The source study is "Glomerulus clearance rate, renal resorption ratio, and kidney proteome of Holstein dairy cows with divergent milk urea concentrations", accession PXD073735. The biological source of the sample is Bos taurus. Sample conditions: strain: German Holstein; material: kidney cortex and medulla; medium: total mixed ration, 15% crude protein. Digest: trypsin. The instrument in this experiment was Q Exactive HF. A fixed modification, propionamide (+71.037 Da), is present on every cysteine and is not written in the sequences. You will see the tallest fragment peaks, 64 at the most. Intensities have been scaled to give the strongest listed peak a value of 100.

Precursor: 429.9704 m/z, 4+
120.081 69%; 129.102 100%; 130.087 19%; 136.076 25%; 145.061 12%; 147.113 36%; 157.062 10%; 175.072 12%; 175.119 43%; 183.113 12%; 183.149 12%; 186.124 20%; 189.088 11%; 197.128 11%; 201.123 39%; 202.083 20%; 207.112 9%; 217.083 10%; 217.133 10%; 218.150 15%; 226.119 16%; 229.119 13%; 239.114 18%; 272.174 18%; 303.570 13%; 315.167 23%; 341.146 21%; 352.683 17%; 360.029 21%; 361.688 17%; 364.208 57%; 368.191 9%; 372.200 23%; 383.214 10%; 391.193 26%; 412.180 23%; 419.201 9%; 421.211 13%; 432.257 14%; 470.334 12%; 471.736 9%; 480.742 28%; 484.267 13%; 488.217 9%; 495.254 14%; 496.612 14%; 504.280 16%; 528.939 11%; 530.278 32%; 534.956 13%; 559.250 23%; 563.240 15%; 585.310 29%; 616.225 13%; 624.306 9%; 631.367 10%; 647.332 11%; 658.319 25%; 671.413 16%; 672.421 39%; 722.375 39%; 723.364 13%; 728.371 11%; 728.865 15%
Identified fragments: imm(F) (120.08), y1 (175.12), a2 (217.13), int(PQD) (341.15), y6-H2O(2+) (352.68), y6(2+) (361.69), y3 (383.21), int(PQDA) (412.18), y7-H2O(2+) (421.21), y8-H2O(2+) (471.74), y8(2+) (480.74), y4 (484.27), b4 (488.22), y9(2+) (530.28), b5 (559.25), y5 (585.31), b6 (658.32), y6 (722.38)
Candidate peptides:
  FPQDAVVTHHTTAHR, probability 99%
PTMs: none | Elemental formula: C75H113N25O22 | Calculated monoisotopic mass: 1715.8492 Da | Precursor mass error: +1.9 ppm | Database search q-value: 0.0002 | Protein: Intercellular adhesion molecule N-terminal domain-containing protein (LOC132342121, A0A3Q1LT76) | Residues: 241-255 | Organism: Bos taurus | Observed mass: 1715.852 Da